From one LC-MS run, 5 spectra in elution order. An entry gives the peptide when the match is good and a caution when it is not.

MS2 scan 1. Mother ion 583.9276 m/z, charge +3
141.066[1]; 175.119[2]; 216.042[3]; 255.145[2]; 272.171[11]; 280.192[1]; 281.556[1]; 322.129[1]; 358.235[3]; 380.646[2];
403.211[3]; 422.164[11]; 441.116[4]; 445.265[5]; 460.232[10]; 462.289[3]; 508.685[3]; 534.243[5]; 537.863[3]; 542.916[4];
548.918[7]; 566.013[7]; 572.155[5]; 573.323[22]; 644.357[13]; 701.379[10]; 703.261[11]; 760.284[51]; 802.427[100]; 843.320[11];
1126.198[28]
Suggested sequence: none found

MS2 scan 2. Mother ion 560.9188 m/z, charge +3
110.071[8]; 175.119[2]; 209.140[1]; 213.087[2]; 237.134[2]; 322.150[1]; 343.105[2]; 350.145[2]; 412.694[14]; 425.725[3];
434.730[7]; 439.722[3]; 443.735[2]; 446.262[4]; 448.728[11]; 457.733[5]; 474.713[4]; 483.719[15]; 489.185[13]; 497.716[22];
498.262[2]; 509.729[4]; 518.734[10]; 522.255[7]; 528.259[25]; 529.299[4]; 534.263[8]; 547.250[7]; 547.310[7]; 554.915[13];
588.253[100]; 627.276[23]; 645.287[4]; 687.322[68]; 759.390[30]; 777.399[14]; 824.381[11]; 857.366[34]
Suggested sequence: (tmt)-S(ph)FTPDHVVY(ph)AR
Probability correct: 90%
Next best: (tmt)-SFT(ph)PDHVVY(ph)AR (10%)
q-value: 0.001
Ions assigned, taking the likeliest candidate: 588.253: y4 | 687.322: y5 | 857.366: b5 | 759.390: b5-H3PO4 | 528.259: precursor-H3PO4+++ | 627.276: b3-H2O | 497.716: b6++ | 412.694: y6++ | 554.915: precursor-H2O+++ | 489.185: y3 | 448.728: b6-H3PO4++ | 824.381: y6 | 518.734: y8++ | 110.071: imm(H) | 547.250: b7++ | 547.310: b3-H3PO4 | 645.287: b3 | 446.262: b2-H3PO4 | 509.729: y8-H2O++ | 498.262: b7-H3PO4++ | 175.119: y1 | 350.145: PDH internal | 213.087: PD internal | 343.105: VY(ph) internal | 237.134: HV internal | 209.140: HV-CO internal

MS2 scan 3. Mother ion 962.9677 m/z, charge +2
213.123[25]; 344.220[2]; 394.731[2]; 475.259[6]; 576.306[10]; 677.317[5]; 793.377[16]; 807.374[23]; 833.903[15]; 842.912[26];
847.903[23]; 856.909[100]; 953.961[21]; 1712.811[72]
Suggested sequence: (tmt)-NMTPY(ph)RSPPPYVPP
Probability correct: 75%
Next best: (tmt)-NMTPYRSPPPY(ph)VPP (15%)
Ions assigned, taking the likeliest candidate: 856.909: b12++ | 1712.811: b12 | 213.123: y2 | 807.374: b11++ | 847.903: b12-H2O++ | 953.961: precursor-H2O++ | 576.306: b3 | 475.259: b2 | 677.317: b9++

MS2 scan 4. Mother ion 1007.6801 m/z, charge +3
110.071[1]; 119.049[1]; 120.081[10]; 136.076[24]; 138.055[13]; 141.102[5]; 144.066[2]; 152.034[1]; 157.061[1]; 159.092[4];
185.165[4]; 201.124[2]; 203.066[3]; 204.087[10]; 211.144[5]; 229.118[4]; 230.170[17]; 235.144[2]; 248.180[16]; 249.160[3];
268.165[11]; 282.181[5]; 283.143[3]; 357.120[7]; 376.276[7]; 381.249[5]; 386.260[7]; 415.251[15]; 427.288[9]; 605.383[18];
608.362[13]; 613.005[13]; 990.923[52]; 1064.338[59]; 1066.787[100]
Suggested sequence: none found

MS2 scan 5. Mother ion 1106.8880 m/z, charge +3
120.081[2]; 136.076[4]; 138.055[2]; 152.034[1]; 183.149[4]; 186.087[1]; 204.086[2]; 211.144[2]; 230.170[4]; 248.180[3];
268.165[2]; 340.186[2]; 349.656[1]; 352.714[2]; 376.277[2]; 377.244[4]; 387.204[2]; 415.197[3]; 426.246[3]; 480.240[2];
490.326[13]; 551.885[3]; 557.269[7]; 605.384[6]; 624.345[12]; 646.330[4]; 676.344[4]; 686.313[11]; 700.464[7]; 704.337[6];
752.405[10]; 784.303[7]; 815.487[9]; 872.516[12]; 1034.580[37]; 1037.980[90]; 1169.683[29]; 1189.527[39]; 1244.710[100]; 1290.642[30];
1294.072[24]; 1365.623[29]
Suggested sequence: (tmt)-FIPINGYPIPPGYAAFPAAHY(ph)QPTGPPR
Probability correct: 60%
Next best: (tmt)-FIPINGYPIPPGY(ph)AAFPAAHYQPTGPPR (30%)
Ions assigned, taking the likeliest candidate: 1244.710: b9 | 1037.980: y19++ | 1034.580: b7 | 490.326: b2 | 624.345: y6 | 686.313: y12++ | 752.405: y7 | 700.464: b4 | 557.269: PPGYAA internal | 183.149: IP-CO internal | 230.170: tag ion | 377.244: b1 | 136.076: imm(Y) | 415.197: PPGY internal | 426.246: y4 | 211.144: IP internal | 120.081: imm(F) | 387.204: AAFP internal

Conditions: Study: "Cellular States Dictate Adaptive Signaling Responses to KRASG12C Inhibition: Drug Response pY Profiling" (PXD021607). Derived from Homo sapiens. The sample: material: KRAS G12C lung cancer cell lines; genotype: KRAS G12C; extract: phosphotyrosine peptide enrichment (anti-pY-1000 and IMAC). Digestion: trypsin. Instrument: Q Exactive.